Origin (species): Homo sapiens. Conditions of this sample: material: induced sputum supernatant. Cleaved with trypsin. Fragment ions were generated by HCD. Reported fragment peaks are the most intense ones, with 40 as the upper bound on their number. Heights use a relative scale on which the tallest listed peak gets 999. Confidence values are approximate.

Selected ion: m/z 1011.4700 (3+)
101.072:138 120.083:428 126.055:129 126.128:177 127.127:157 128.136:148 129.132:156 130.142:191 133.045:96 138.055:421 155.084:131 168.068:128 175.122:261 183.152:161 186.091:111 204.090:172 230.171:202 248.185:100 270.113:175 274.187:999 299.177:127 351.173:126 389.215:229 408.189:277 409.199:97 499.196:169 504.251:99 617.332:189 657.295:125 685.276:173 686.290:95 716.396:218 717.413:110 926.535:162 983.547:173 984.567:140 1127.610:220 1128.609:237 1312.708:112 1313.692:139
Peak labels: 175.122 [y1 +R]; 274.187 [y2 +V]; 389.215 [y3 +D]; 504.251 [y4 +D]; 617.332 [y5 +L]; 716.396 [y6 +V]; 926.535 [y8 +PI]; 983.547 [y9 +G]; 1127.610 [y11 +GS]; 1312.708 [y13 +GQ]; 155.084 [PG internal]; 101.072 [imm(Q)]; 120.083 [imm(F)]; 133.045 [imm(C(cam))]; 1128.609 [y11 13C]
Call: (+43.01)-QLGC(+57.02)GWAMSAPGN(+0.98)AQFGQGSGPIVLDDVR (very low, 35%); else (+43.01)-QLGC(+57.02)GWAMSAPGNAQFGQ(+0.98)GSGPIVLDDVR (very low, 20%); else (+43.01)-QLGC(+57.02)GWAMSAPGNAQ(+0.98)FGQGSGPIVLDDVR (very low, 20%); else (+43.01)-QLGC(+57.02)GWAMSAPGNAQFGQGSGPIVLDDVR isolated at M+1 (very low, 10%)